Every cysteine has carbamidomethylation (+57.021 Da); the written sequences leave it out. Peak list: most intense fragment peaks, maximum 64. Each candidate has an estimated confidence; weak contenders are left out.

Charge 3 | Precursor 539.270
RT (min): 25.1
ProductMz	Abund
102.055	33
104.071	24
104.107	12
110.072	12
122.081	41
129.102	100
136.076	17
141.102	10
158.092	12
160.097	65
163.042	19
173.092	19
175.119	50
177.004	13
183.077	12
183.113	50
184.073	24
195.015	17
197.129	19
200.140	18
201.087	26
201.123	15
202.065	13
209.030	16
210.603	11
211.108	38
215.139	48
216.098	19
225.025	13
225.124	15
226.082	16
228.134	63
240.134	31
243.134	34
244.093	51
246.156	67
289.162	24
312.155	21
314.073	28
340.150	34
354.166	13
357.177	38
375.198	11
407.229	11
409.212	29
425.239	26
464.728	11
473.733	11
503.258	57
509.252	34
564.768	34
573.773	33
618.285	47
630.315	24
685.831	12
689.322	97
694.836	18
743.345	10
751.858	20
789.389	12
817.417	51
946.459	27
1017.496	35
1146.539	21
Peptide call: LNELEAEKADQEAR - 0.99
Formula: C66H110N20O27
Intensity explained: 64%
Backbone bonds with an ion: 13 of 13
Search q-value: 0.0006
Order taken from the database: none
Annotated peaks:
mz,ion
102.06,Imm-E
158.09,y1-NH3+
173.09,int(EA-CO)
175.12,y1+
183.08,int(EA-H2O)
200.14,a2+
201.09,int(EA)
211.11,b2-NH3+
215.14,int(EL-CO)
216.10,int(NE-CO)
225.12,int(EL-H2O)
226.08,int(NE-H2O)
228.13,b2+
243.13,int(EL)
244.09,int(NE)
246.16,y2+
340.15,b3-NH3+
357.18,b3+
375.20,y3+
409.21,y7++
464.73,y8-H2O++
473.73,y8++
503.26,y4+
509.25,y9++
564.77,y10-H2O++
573.77,y10++
618.29,y5+
630.32,y11++
685.83,b12++
689.32,y6+
694.84,y12++
743.35,y13-NH3++
751.86,y13++
817.42,y7+
946.46,y8+
1017.50,y9+
1146.54,y10+

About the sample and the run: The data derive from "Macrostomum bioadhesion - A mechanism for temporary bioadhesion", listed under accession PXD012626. In terms of species, the sample is from Macrostomum lignano. Sample details: strain: DV1. Enzyme: trypsin. Recorded with HCD fragmentation (instrument: Q Exactive).